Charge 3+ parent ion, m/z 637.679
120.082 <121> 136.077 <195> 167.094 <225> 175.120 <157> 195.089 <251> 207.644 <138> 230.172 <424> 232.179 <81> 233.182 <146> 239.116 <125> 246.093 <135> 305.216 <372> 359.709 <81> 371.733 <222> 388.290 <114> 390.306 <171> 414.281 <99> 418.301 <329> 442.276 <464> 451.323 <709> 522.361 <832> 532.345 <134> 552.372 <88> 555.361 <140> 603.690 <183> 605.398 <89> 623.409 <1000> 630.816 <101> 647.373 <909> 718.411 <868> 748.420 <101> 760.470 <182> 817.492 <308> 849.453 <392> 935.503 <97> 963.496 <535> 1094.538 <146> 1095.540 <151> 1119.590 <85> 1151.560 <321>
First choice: (+304.21)-INDAMNMGHTAK(+304.21) (0.99)
Calculated monoisotopic mass: 1909.9999 Da
Cleavages seen: 11 of 11
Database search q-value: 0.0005
Protein match: Ubiquinone biosynthesis protein COQ9, mitochondrial (Coq9, Q8K1Z0)
Protein positions: 272-283
Measured neutral mass: 1910.015 Da
Fragment ions:
120.082 <121>(?) 136.077 <195>(?) 167.094 <225>(GH-CO internal) 175.120 <157>(?) 195.089 <251>(GH internal) 207.644 <138>(?) 230.172 <424>(?) 232.179 <81>(?) 233.182 <146>(?) 239.116 <125>(HT internal) 246.093 <135>(MN internal) 305.216 <372>(cleaved tag) 359.709 <81>(?) 371.733 <222>(y4-H2O(2+)) 388.290 <114>(?) 390.306 <171>(a1) 414.281 <99>(?) 418.301 <329>(b1) 442.276 <464>(?) 451.323 <709>(y1) 522.361 <832>(y2) 532.345 <134>(b2) 552.372 <88>(?) 555.361 <140>(?) 603.690 <183>(?) 605.398 <89>(y3-H2O) 623.409 <1000>(y3) 630.816 <101>(?) 647.373 <909>(b3) 718.411 <868>(b4) 748.420 <101>(?) 760.470 <182>(y4) 817.492 <308>(y5) 849.453 <392>(b5) 935.503 <97>(a6) 963.496 <535>(b6) 1094.538 <146>(b7) 1095.540 <151>(b7 13C) 1119.590 <85>(?) 1151.560 <321>(b8)

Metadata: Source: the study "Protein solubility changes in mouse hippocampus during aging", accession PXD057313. Origin (species): Mus musculus. Conditions of this sample: run type: fraction series; material: hippocampus; fraction: 6. Cleavage enzyme: trypsin. The spectra come from Orbitrap Exploris 480, and fragmentation was by HCD.